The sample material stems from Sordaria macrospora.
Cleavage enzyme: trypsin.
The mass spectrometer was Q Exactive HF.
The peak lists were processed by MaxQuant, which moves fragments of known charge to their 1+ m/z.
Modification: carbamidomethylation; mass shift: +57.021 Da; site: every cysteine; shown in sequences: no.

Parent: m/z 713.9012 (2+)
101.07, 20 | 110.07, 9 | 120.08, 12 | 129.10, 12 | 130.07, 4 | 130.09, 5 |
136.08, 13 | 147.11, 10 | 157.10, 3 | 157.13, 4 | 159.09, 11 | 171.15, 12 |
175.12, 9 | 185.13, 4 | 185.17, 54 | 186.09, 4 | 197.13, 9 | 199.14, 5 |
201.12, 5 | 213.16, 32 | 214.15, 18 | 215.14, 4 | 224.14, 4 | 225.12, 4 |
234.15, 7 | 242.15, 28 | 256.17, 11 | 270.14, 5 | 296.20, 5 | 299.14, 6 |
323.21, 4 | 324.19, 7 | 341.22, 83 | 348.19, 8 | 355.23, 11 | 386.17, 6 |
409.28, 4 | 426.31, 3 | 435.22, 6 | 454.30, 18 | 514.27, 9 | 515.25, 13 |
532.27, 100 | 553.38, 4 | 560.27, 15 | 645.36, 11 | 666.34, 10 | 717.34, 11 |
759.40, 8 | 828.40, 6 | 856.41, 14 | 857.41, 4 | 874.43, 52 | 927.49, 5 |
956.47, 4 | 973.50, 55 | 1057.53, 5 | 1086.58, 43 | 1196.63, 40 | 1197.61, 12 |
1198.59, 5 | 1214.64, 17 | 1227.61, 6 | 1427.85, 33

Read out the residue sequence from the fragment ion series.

The precursor ion (m/z 713.9012, charge 2+) has a neutral mass of 1425.788 Da.

y series, C-terminal residue first, counted from water plus a proton (19.018):
y1 147.11: +128.09 = K
y2 234.15: +87.04 = S
y3 348.19: +114.04 = N
y4 435.22: +87.03 = S
y5 532.27: +97.05 = P
y6 645.36: +113.09 = L/I
y7 759.40: +114.04 = N
y8 874.43: +115.03 = perhaps D
y9 973.50: +99.07 = V
y10 1086.58: +113.08 = L/I
y11 1214.64: +128.06 = Q
Subtract the last y ion from the whole peptide (MH+): 212.16 = a gap that may be L/I + V (this step gives no order)

b-ion series, N-terminus onward, starting at 1.007 (a proton):
b2 213.16: +212.15 = a gap that may be L/I + V (this step gives no order)
b3 341.22: +128.06 = Q
b4 454.30: +113.08 = L/I
b5 553.38: +99.08 = V

The steps fix [212.15 Da]QLV[115.03 Da]NLPSNSK, where a mass stands for residues that they leave open. Each L may be isoleucine.

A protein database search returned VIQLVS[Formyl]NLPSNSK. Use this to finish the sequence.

The gap of 212.15 is VI, calculated 212.152.
The gap of 115.03 is S[Formyl], calculated 115.027.
Its calculated mass is 1425.783 Da, and the precursor gives 1425.788.

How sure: 90%
Ion assignments:
* 147.11 = y(1)
* 234.15 = y(2)
* 348.19 = y(3)
* 435.22 = y(4)
* 532.27 = y(5)
* 645.36 = y(6)
* 759.40 = y(7)
* 874.43 = y(8)
* 973.50 = y(9)
* 1086.58 = y(10)
* 1214.64 = y(11)
* 213.16 = b(2)
* 341.22 = b(3)
* 454.30 = b(4)
* 553.38 = b(5)
* 129.10 = y(1)-H2O
* 130.09 = y(1)-NH3
* 514.27 = y(5)-H2O
* 515.25 = y(5)-NH3
* 856.41 = y(8)-H2O
* 857.41 = y(8)-NH3
* 956.47 = y(9)-NH3
* 1196.63 = y(11)-H2O
* 1197.61 = y(11)-NH3
* 323.21 = b(3)-H2O
* 324.19 = b(3)-NH3
* 185.17 = a(2)
* 426.31 = a(4)
* 214.15 = int(IQ-CO)
* 242.15 = int(IQ)
* 299.14 = int(PSN)
* 355.23 = int(IQL)
* 386.17 = int(PSNS)
* 101.07 = imm(Q)